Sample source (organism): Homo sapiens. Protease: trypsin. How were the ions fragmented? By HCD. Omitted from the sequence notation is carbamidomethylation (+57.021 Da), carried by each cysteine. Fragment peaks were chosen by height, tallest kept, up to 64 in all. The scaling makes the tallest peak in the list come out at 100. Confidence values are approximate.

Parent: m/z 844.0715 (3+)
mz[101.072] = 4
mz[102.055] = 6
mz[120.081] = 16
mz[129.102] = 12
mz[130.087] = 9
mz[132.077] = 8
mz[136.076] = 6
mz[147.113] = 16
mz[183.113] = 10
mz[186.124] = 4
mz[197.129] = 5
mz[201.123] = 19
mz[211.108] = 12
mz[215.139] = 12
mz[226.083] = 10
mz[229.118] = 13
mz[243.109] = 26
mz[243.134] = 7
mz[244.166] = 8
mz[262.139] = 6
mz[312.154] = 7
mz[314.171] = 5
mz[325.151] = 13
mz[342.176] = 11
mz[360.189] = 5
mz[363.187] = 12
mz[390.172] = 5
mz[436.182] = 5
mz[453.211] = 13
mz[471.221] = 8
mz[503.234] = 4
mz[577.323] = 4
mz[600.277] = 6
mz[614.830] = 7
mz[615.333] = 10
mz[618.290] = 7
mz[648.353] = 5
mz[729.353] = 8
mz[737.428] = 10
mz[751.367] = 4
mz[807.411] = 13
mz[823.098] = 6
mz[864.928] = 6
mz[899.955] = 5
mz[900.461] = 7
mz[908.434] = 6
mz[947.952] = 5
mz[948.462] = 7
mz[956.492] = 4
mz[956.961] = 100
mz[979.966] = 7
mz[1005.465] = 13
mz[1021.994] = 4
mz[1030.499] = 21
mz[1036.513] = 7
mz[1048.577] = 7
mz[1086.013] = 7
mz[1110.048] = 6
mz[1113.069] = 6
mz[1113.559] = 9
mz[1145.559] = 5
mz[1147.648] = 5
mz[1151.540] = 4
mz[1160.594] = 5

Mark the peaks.
147.113 → y1 +K
262.139 → y2 +D
363.187 → y3 +T
577.323 → y5 +TI
648.353 → y6 +A
807.411 → y13++
864.928 → y14++ +D
908.434 → y15++ +S
956.961 → y16++ +P
1151.540 → y19++ +NQF
229.118 → b2 +EV
471.221 → b4 +NQ
618.290 → b5 +F
1030.499 → b9
129.102 → y1-H2O
130.087 → y1-NH3
947.952 → y16-H2O++
948.462 → y16-NH3++
1021.994 → y17-NH3++
1086.013 → y18-NH3++
211.108 → b2-H2O
325.151 → b3-H2O
453.211 → b4-H2O
600.277 → b5-H2O
102.055 → a1
201.123 → a2
197.129 → int(TI-H2O)
215.139 → int(TI)
243.109 → int(NQ)
243.134 → int(IE)
342.176 → int(VNQ)
101.072 → Q immonium
120.081 → F immonium
136.076 → Y immonium

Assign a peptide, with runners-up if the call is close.
EVNQFPSDIECMRYIATITDK
Match confidence: 0.99

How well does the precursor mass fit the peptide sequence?
The m/z should be 844.0699 in theory, so the error is +1.9 ppm.

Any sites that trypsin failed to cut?
The missed-cleavage count is 1, with no cut after R13.

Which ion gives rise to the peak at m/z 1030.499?
The peak at m/z 1030.499 belongs to b9, i.e. the first 9 residues (EVNQFPSDI), charge 1+.